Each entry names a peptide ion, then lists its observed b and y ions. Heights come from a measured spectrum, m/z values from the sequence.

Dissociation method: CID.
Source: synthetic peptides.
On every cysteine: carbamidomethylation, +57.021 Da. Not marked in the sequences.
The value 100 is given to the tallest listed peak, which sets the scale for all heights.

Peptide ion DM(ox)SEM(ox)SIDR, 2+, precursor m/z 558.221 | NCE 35
175.119 6 y(1)
263.070 28 b(2)
290.146 23 y(2)
350.102 5 b(3)
403.230 7 y(3)
427.190 1 y(7)++
479.144 7 b(4)
490.262 22 y(4)
500.707 10 y(8)++
626.180 7 b(5)
637.297 27 y(5)
713.212 1 b(6)
766.340 17 y(6)
826.296 7 b(7)
853.372 100 y(7)
941.323 6 b(8)

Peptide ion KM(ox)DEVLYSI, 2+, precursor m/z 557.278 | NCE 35
219.134 45 y(2)
276.138 1 b(2)
366.683 1 b(6)++
382.197 35 y(3)
391.165 1 b(3)
448.215 17 b(7)++
491.731 76 b(8)++
495.281 17 y(4)
520.207 3 b(4)
594.350 3 y(5)
619.276 21 b(5)
723.392 1 y(6)
732.360 57 b(6)
838.419 1 y(7)
895.423 100 b(7)
982.455 21 b(8)
985.455 1 y(8)

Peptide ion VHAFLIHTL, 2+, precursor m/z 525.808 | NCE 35
228.124 1 b(4)++
233.150 13 y(2)
237.135 74 b(2)
242.150 2 y(4)++
298.692 2 y(5)++
308.172 25 b(3)
341.208 1 b(6)++
370.208 18 y(3)
372.226 1 y(6)++
409.737 43 b(7)++
455.240 9 b(4)
460.261 96 b(8)++
476.274 45 y(8)++
483.293 12 y(4)
568.324 12 b(5)
596.377 8 y(5)
681.408 26 b(6)
743.445 21 y(6)
814.482 100 y(7)
818.467 13 b(7)
919.515 4 b(8)
951.541 1 y(8)